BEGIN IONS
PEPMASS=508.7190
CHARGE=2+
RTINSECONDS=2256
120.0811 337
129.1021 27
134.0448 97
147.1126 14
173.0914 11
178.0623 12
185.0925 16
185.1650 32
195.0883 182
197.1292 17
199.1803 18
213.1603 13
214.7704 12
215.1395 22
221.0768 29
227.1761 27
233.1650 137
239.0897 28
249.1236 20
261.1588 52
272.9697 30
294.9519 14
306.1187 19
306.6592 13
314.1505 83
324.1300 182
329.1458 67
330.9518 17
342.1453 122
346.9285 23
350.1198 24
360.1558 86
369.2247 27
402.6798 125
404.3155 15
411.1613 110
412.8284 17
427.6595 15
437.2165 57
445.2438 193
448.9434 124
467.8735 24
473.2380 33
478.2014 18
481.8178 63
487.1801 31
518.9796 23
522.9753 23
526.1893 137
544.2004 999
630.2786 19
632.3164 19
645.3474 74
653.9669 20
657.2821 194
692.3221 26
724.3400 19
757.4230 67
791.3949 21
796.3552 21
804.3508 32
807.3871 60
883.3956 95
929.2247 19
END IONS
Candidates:
#1 (-17.03)-QTFIGHESD	very strong, 99%
Elemental formula: C44H61N11O17; Matched intensity: 75%; Bonds covered: 7 of 8; Measured neutral mass: 1015.423 Da
Assigned peaks:
mz,ion
120.08,imm(F)
134.04,y1
185.09,a2
195.09,int GH
221.08,y2
233.17,int FI-CO
249.12,int TF
261.16,int FI
306.12,int GHE-H2O
324.13,int GHE
329.15,y6^2
342.15,b3-H2O
350.12,y3
360.16,b3
402.68,y7^2
411.16,int GHES
437.22,int IGHE
445.24,a4
473.24,b4
487.18,y4
526.19,y5-H2O
544.20,y5
657.28,y6
796.36,b7
804.35,y7
883.40,b8

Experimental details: Sample source (organism): Homo sapiens. Fragmentation | HCD.